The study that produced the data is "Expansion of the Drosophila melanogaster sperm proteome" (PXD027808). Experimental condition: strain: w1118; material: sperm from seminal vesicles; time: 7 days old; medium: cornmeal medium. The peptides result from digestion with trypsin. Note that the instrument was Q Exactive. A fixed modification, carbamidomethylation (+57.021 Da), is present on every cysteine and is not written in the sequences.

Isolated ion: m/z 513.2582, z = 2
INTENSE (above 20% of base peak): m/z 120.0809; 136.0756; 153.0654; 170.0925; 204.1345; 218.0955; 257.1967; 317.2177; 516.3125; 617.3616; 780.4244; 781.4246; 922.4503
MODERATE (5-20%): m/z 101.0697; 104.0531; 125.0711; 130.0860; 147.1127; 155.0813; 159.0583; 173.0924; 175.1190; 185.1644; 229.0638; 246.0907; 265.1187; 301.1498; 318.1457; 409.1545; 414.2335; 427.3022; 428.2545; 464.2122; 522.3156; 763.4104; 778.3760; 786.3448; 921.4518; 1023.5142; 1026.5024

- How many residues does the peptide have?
  The peptide has 9 residues.

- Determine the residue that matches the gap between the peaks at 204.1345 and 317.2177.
  The distance between the peaks is 113.0832, which fits the residue mass of leucine or isoleucine (L/I), 113.0841.

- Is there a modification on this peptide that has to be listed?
  None to report.

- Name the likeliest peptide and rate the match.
  NMYTAQLGK
Certainty: 0.99

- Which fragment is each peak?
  {"147.11": "y1", "204.13": "y2", "317.22": "y3", "516.31": "y5", "617.36": "y6", "780.42": "y7", "246.09": "b2", "409.15": "b3", "130.09": "y1-NH3", "428.25": "y4-NH3", "229.06": "b2-NH3", "218.10": "a2", "155.08": "int TA-H2O", "173.09": "int TA", "265.12": "int YT", "301.15": "int TAQ", "414.23": "int TAQL", "464.21": "int YTAQ", "101.07": "immonium Q", "104.05": "immonium M", "136.08": "immonium Y"}

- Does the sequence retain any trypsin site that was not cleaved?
  There are none.

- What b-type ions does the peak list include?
  b2 and b3.

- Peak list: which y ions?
  y1, y2, y3, y5, y6 and y7.